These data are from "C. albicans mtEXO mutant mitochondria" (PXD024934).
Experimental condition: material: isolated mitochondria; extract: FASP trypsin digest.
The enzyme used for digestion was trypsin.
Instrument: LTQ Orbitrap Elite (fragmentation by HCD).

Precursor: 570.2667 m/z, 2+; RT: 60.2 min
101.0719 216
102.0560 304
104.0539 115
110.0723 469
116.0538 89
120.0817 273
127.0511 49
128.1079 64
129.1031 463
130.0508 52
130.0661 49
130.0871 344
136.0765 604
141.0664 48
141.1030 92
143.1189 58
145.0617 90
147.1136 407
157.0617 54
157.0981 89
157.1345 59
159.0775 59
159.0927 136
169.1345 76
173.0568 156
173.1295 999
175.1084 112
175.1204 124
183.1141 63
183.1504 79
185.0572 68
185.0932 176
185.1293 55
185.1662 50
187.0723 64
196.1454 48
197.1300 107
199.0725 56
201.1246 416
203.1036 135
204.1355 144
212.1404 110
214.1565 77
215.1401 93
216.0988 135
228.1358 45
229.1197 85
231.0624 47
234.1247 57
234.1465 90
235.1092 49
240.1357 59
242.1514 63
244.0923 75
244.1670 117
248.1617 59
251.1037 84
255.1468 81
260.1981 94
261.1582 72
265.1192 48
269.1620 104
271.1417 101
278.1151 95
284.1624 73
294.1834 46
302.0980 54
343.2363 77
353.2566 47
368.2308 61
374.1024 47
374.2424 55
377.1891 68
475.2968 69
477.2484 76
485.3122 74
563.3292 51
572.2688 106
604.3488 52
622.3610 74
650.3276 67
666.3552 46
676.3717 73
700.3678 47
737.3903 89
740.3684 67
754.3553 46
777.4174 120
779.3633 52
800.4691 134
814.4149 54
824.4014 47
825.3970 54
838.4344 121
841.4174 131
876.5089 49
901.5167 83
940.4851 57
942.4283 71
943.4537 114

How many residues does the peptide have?
Residue count: 10.

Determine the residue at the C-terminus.
The residue is lysine (K).

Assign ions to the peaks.
102.0560 is immonium E, 120.0817 is immonium F, 129.1031 is y1-H2O, 130.0871 is y1-NH3, 145.0617 is a2, 147.1136 is y1, 173.0568 is b2, 260.1981 is y2, 302.0980 is b3, 374.2424 is y3, 475.2968 is y4, 604.3488 is y5-H2O, 622.3610 is y5, 737.3903 is y6, 838.4344 is y7

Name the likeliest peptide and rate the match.
DGETDFTNLK, 99%

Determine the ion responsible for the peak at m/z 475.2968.
m/z 475.2968 is due to y4, that is, the last 4 residues (TNLK), charge 1+.